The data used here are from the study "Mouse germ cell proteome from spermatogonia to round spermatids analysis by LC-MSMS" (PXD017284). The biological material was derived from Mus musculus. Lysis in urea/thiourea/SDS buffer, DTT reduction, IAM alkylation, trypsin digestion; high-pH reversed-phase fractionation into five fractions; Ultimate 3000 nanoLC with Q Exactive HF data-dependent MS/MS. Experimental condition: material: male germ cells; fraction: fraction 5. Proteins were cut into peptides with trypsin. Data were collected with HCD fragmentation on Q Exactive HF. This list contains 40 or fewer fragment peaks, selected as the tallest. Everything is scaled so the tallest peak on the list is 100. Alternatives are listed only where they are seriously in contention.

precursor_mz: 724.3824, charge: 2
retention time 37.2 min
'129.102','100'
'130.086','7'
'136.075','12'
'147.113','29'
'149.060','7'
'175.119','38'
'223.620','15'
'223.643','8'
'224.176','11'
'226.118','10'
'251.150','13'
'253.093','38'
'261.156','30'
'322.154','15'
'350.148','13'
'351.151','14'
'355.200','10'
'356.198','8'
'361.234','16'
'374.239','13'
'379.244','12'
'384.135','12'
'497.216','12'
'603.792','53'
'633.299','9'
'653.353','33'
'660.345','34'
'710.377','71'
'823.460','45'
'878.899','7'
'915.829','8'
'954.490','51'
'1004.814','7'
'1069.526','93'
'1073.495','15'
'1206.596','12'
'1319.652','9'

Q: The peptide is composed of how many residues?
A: Its length is 12 residues.

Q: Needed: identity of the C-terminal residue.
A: Residue: arginine (R).

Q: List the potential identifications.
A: KLHDMLGPHMLR [99%]

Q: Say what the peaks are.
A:
175.119: y1
653.353: y5
710.377: y6
823.460: y7
954.490: y8
1069.526: y9
1206.596: y10
603.792: y10++
1319.652: y11
660.345: y11++
379.244: b3
224.176: b2-H2O
361.234: b3-H2O
251.150: internal-LH
253.093: internal-HD
384.135: internal-HDM
497.216: internal-LHDM

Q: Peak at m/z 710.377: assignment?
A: It is y6 at m/z 710.377: the last 6 residues (GPHMLR), charge 1+.

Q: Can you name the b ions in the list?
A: b3.

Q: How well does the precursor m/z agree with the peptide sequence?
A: The calculated m/z comes out at 724.3867, for an error of -5.9 ppm.